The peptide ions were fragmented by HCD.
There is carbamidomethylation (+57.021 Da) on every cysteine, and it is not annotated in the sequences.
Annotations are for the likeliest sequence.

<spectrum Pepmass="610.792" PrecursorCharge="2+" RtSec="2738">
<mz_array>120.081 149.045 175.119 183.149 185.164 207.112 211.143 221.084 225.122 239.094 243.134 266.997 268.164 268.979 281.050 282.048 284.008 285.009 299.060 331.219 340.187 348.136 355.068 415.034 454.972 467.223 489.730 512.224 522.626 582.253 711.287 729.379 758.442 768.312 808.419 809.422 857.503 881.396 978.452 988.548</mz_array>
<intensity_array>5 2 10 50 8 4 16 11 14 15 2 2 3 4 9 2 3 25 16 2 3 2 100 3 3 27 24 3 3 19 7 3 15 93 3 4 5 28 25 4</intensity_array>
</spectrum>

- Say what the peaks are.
  175.12 -> y1 +R; 467.22 -> y3 +YE; 582.25 -> y4 +D; 711.29 -> y5 +E; 768.31 -> y6 +G; 881.40 -> y7 +L; 978.45 -> y8 +P; 489.73 -> y8^2; 243.13 -> b2 +(ac)-SL; 340.19 -> b3 +P; 225.12 -> b2-H2O; 183.15 -> internal-LP-CO; 211.14 -> internal-LP; 268.16 -> internal-PLG

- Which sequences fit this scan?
  (ac)-SLPLGEDYER, confident, 99%

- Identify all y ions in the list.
  y1, y3, y4, y5, y6, y7 and y8.